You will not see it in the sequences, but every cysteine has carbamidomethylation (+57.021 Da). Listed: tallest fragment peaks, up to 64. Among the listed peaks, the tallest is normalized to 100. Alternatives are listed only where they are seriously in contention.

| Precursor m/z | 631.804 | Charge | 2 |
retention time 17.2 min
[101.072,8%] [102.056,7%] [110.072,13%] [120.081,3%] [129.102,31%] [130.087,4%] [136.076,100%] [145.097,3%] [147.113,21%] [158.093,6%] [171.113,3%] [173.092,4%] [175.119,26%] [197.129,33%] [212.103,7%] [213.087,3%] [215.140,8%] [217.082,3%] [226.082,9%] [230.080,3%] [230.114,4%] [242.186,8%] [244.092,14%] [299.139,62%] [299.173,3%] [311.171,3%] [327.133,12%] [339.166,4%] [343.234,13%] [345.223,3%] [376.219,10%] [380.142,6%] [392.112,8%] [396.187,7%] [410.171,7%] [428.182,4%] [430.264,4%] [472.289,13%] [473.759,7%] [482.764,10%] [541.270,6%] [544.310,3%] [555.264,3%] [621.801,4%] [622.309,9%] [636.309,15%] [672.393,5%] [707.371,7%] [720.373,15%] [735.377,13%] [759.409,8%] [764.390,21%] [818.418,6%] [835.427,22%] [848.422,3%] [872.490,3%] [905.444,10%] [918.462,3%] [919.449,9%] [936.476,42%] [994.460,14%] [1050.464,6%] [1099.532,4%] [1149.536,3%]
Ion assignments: 129.102 is y1-H2O, 130.087 is y1-NH3, 136.076 is immonium Y, 145.097 is TA-CO internal, 147.113 is y1, 173.092 is TA internal, 197.129 is PV internal, 212.103 is TAG-H2O internal, 230.114 is TAG internal, 299.139 is a2, 327.133 is b2, 343.234 is y3, 410.171 is b3-H2O, 428.182 is b3, 430.264 is y4, 541.270 is y10-H2O++, 544.310 is y5, 707.371 is y6, 764.390 is y7, 835.427 is y8, 918.462 is y9-H2O, 919.449 is y9-NH3, 936.476 is y9, 1099.532 is y10
Sequence: YYTAGYNSPVK (0.99)
PTMs: none
Formula: C59H83N13O18
Explained intensity: 58%
Protein's organism: Homo sapiens
Stretches of unproven order: P9-V10

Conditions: Sample organism: Homo sapiens. Sample details: run type: fraction series; strain: MHCC97H; material: cells; health: hepatocellular carcinoma; method: Q Exactive, data-dependent LC-MS/MS; fraction: fraction 23. The experiment used HCD for fragmentation.